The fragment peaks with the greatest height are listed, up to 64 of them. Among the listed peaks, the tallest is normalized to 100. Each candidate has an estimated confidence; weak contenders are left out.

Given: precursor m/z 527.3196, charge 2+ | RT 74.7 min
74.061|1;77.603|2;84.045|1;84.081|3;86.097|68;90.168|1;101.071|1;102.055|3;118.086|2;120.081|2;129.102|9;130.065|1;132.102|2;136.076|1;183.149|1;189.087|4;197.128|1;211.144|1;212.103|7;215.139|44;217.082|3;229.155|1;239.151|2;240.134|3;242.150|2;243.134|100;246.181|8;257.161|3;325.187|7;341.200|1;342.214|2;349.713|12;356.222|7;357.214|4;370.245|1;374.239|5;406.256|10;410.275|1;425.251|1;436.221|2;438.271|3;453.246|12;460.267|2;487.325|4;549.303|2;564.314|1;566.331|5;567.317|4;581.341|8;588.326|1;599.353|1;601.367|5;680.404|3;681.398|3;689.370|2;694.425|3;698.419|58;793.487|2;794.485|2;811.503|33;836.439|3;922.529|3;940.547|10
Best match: IELPNIQKV (high, 99%)
Chemical formula: C48H84N12O14 | Monoisotopic mass: 1052.6230 Da | Precursor error: +1.6 ppm | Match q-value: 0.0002 | From protein: Ubiquitin carboxyl-terminal hydrolase 11 (USP11, P51784) | Organism: Homo sapiens | Residues whose order the peaks leave open: none
Identified fragments: 84.045 [imm. E-18], 84.081 [imm. K-17], 86.097 [imm. L/I], 101.071 [imm. Q], 102.055 [imm. E], 118.086 [y1], 183.149 [LP-28 internal], 211.144 [LP internal], 212.103 [PN internal], 215.139 [a2], 229.155 [y2-17], 242.150 [IQ internal], 243.134 [b2], 246.181 [y2], 257.161 [QK internal], 325.187 [LPN internal], 341.200 [y6-17^2], 349.713 [y6^2], 356.222 [b3], 357.214 [y3-17], 370.245 [IQK internal], 374.239 [y3], 406.256 [y7^2], 438.271 [LPNI internal], 453.246 [PNIQ internal], 460.267 [b8-17^2], 487.325 [y4], 549.303 [b5-18], 567.317 [b5], 581.341 [PNIQK internal], 601.367 [y5], 680.404 [b6], 681.398 [y6-17], 698.419 [y6], 794.485 [y7-17], 811.503 [y7], 922.529 [y8-18], 940.547 [y8]

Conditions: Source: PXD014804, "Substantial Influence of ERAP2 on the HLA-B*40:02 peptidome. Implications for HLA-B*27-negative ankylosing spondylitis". The sample material stems from Homo sapiens. The sample: strain: HMy2.C1R transfected with HLA-B*40:02; material: B lymphoblastoid cells; extract: HLA class I-bound peptides (W6/32 immunoaffinity, acid elution). Sample preparation did not include digestion with a protease. MS/MS on Q Exactive, fragmentation by HCD.